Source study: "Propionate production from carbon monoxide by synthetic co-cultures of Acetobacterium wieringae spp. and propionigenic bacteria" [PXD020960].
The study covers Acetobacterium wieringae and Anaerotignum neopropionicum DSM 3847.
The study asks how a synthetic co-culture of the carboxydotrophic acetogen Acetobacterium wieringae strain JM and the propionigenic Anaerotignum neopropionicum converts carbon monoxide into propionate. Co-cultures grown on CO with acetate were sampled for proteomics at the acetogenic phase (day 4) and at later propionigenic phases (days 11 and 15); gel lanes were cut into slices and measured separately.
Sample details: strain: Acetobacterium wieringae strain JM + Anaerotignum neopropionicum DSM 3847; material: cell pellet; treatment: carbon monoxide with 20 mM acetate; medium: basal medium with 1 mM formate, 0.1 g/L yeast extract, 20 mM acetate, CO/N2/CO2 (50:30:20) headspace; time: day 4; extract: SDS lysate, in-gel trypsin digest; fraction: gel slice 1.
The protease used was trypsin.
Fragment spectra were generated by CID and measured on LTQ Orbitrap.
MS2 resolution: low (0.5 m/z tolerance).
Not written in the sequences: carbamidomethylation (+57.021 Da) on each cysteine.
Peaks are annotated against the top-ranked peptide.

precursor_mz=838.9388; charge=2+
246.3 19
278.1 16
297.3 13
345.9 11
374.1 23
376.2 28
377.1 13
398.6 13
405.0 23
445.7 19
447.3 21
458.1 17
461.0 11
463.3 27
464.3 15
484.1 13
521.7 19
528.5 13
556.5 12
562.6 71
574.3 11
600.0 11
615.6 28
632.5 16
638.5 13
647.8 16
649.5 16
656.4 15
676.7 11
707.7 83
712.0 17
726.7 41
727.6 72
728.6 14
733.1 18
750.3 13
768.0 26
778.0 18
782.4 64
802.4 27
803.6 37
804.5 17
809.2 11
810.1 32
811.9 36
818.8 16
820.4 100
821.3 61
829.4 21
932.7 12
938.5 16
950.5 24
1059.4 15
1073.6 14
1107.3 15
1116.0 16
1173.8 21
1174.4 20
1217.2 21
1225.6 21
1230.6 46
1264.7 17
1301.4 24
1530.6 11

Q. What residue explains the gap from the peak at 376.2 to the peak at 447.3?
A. Gap: 71.1 | Match: alanine (A) | Residue mass: 71.0

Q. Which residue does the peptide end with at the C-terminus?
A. That is lysine (K).

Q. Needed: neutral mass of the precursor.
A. 1675.863 Da, which is the difference m/z − 1.00728 multiplied by 2.

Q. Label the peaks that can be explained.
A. 246.3 [y2+], 727.6 [y7+], 1059.4 [y10+], 1173.8 [y12+], 1230.6 [y13+], 1301.4 [y14+], 707.7 [y15++], 376.2 [b3+], 447.3 [b4+], 950.5 [b10+], 1530.6 [b16+], 728.6 [y7+ 13C]

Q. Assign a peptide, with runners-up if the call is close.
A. VYLAGGGCGDPGLLTVK (0.99)